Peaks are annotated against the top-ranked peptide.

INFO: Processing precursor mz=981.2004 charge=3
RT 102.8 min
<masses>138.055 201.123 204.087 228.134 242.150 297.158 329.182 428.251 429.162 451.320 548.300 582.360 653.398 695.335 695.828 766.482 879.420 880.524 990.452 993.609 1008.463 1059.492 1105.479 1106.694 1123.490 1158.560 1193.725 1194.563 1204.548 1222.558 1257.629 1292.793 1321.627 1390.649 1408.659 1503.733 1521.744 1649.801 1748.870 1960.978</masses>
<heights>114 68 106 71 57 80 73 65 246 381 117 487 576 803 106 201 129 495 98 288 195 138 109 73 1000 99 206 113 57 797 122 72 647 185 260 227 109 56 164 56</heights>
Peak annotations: {"SL internal": 201.123, "QV internal": 228.134, "LQ internal": 242.150, "SLQ internal": 329.182, "VSLQ internal": 428.251, "PSED internal": 429.162, "y1": 451.320, "b2": 548.300, "y2": 582.360, "y3": 653.398, "b3": 695.335, "y4": 766.482, "b5": 879.420, "y5": 880.524, "b6-H2O": 990.452, "y6": 993.609, "b6": 1008.463, "b7-CH4SO": 1059.492, "b7-H2O": 1105.479, "y7": 1106.694, "b7": 1123.490, "b8-CH4SO": 1158.560, "y8": 1193.725, "a8": 1194.563, "b8-H2O": 1204.548, "b8": 1222.558, "b9-CH4SO": 1257.629, "y9": 1292.793, "b9": 1321.627, "b10-H2O": 1390.649, "b10": 1408.659, "b11-H2O": 1503.733, "b11": 1521.744, "b12": 1649.801, "b13": 1748.870}
Potential peptides:
1) (tmtpro)-QDM(ox)PSEDVVSLQVSLINLAMK(tmtpro) - very strong, 99%
Precursor mass error: -0.1 ppm; Intensity explained: 95%; Cleavages seen: 18 of 20; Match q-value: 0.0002; Measured neutral mass: 2940.579 Da

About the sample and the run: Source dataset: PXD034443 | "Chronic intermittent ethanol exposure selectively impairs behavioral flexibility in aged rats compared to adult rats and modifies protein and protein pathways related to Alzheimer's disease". The sample material stems from Rattus norvegicus. Sample conditions: material: hippocampus; time: aged (70 weeks old at start); tmt mix: ethanol gavage and water gavage rats; fraction: 7. Cleaved with trypsin. Note that the instrument was Q Exactive HF.